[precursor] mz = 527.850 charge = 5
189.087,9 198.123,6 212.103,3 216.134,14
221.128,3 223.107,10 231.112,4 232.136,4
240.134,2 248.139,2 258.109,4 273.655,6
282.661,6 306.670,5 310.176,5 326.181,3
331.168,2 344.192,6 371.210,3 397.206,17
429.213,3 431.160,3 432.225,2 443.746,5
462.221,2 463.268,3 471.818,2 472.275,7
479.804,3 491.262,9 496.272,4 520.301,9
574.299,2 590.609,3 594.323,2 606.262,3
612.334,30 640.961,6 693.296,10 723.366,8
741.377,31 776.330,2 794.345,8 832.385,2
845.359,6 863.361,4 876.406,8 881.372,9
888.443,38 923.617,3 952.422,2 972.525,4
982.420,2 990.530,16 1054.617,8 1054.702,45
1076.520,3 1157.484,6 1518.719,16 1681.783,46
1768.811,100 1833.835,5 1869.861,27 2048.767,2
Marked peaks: y2 (310.176), y3 (397.206), y5 (612.334), y5(2+) (306.670), y6 (741.377), y7 (888.443), y9 (1076.520), y13 (1518.719), y14 (1681.783), y15 (1768.811), y16 (1869.861), b2 (216.134), b3 (344.192), b4 (491.262), y5-H2O (594.323), y6-H2O (723.366), y14-H2O(2+) (832.385), b2-H2O (198.123), b3-H2O (326.181), b5-H2O (574.299), b6-H2O(2+) (331.168), a4 (463.268), TS internal (189.087)
Suggested sequence: SKQFTSSTSYNRGDSTFESKSYK
Assignment confidence: firm
Explained intensity: 61%; Backbone bonds with an ion: 13 of 22; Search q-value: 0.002; Neutral mass: 2634.214 Da

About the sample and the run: Biological source: Homo sapiens. Tumor homogenized in CHAPS lysis buffer; MHC class I peptides immunoprecipitated with W6/32 antibody beads, dried; nano-LC C18 56-min gradient on Q Exactive HF, data-dependent top-20 MS/MS. Recorded for this sample: material: ovarian tumor tissue; clinical group: high-grade serous ovarian carcinoma; extract: MHC class I immunoprecipitated peptides (W6/32). No protease was used to prepare these peptides. Tandem mass spectra were obtained on Q Exactive HF.